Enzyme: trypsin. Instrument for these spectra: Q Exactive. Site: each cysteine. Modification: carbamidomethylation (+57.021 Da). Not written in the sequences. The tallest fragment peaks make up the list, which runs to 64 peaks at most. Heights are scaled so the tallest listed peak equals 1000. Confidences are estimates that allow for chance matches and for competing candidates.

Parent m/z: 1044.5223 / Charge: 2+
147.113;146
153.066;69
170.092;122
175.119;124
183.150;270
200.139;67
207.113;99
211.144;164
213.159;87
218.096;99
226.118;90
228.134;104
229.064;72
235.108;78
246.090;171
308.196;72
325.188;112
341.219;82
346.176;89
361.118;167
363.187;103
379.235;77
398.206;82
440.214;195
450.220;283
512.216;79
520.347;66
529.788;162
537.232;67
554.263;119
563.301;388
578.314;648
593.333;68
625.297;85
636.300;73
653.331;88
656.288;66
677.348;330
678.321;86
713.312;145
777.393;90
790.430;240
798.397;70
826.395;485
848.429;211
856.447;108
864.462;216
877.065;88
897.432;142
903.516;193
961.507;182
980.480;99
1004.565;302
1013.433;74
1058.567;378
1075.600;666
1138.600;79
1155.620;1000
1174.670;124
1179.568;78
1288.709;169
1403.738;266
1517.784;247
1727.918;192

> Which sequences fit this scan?
NMDPLNDNVATLLNLSTDK
P(correct): 0.99

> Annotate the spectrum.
{"y1": 147.113, "y3": 363.187, "y4": 450.220, "y5": 563.301, "y6": 677.348, "y7": 790.430, "y8": 903.516, "y9": 1004.565, "y10": 1075.600, "y11": 1174.670, "y12": 1288.709, "y13": 1403.738, "y14": 1517.784, "y16": 1727.918, "y16(2+)": 864.462, "b2": 246.090, "b3": 361.118, "b9": 1013.433, "y10-17": 1058.567, "y10-17(2+)": 529.788, "b2-17": 229.064, "a2": 218.096, "int(PL-28)": 183.150, "int(LN-28)": 200.139, "int(PL)": 211.144, "int(LN)": 228.134, "int(PLN)": 325.188, "int(LLN)": 341.219, "int(DPLN)": 440.214}
Probably mixed in: AYYNLLNQVAPKGDEEGIPPIAVDMSGLR/3 at m/z 1044.20, with y1 175.119, b2 235.108, b4 512.216, b5 625.297, y6 678.321, y7 777.393, y8 848.429, b8 980.480, y11 1155.620